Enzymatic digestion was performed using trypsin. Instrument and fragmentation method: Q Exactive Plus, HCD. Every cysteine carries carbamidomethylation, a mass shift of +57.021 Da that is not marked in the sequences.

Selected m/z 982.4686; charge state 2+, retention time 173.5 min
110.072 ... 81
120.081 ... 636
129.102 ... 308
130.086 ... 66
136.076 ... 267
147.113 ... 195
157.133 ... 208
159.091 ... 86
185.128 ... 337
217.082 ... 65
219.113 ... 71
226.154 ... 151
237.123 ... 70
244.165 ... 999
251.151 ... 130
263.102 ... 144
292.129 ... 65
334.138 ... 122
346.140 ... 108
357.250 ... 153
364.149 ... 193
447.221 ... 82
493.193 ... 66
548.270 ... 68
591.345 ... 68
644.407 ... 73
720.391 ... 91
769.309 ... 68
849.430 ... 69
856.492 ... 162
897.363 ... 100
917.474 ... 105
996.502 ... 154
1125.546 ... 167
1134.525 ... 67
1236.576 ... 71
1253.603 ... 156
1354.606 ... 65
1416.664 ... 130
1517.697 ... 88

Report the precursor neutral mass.
That works out to 1962.923 Da: (m/z − 1.00728) × 2.

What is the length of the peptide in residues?
It contains 16 residues.

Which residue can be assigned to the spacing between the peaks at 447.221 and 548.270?
Delta = 101.049; match: threonine (T) (residue mass 101.048).

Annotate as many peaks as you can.
244.165 y2; 120.081 imm(F); 185.128 b2; 129.102 y1-H2O; 136.076 imm(Y); 157.133 a2; 147.113 y1; 364.149 int FDT; 1125.546 y9; 1253.603 y10; 996.502 y8; 357.250 y3; 226.154 y2-H2O; 263.102 int FD; 1416.664 y11; 334.138 int AFD; 346.140 int FDT-H2O; 720.391 y6; 447.221 b4; 219.113 int AF; 1236.576 y10-NH3; 849.430 y7; 548.270 b5; 591.345 y5; 130.086 y1-NH3; 493.193 int EEAY; 292.129 int YQ; 217.082 int DT

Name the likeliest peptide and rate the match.
- LAFDTYQEFEEAYIPK (confidence 0.99)